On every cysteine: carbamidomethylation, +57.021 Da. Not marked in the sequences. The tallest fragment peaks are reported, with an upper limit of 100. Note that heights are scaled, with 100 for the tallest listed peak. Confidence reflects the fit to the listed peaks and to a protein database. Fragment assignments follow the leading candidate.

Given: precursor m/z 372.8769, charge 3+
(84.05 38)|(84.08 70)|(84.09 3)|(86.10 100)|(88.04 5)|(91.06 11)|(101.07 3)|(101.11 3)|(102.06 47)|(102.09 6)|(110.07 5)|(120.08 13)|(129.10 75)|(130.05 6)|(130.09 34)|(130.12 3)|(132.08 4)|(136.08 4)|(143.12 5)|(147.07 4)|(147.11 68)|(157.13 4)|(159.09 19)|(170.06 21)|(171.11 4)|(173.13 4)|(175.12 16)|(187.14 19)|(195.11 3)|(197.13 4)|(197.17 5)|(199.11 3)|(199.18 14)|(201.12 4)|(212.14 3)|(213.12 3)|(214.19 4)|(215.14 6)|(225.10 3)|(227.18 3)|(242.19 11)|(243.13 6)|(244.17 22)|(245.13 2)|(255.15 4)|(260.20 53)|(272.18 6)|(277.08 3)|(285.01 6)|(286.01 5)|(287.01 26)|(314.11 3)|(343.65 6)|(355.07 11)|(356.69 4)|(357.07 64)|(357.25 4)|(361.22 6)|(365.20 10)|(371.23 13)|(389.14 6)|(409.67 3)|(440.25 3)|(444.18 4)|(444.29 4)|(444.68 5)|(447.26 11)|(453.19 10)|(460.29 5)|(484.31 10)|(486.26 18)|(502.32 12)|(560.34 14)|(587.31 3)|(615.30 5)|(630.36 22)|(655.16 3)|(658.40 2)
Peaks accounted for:
147.11	y1
260.20	y2
187.14	y3²⁺
502.32	y4
242.19	b2
371.23	b3
486.26	b4
615.30	b5
129.10	y1-H2O
130.09	y1-NH3
484.31	y4-H2O
101.11	a1
214.19	a2
84.05	imm(E-H2O)
84.08	imm(K-NH3)
86.10	imm(L/I)
88.04	imm(D)
102.06	imm(E)
Ranking: {"KIEDEEILK": "almost certain"}
Matched intensity: 56%
Bond coverage: 7 of 8
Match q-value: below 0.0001

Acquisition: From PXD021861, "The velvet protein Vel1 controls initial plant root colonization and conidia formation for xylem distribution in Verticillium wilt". The origin of the sample is Verticillium dahliae JR2. Sample conditions: strain: JR2; material: mycelium; medium: potato dextrose medium; time: 72 h growth; extract: GFP-Trap affinity pull-down. Peptides were produced with trypsin as the protease. The instrument in this experiment was Q Exactive HF. The software merged each recognised isotope cluster into one peak at charge 1.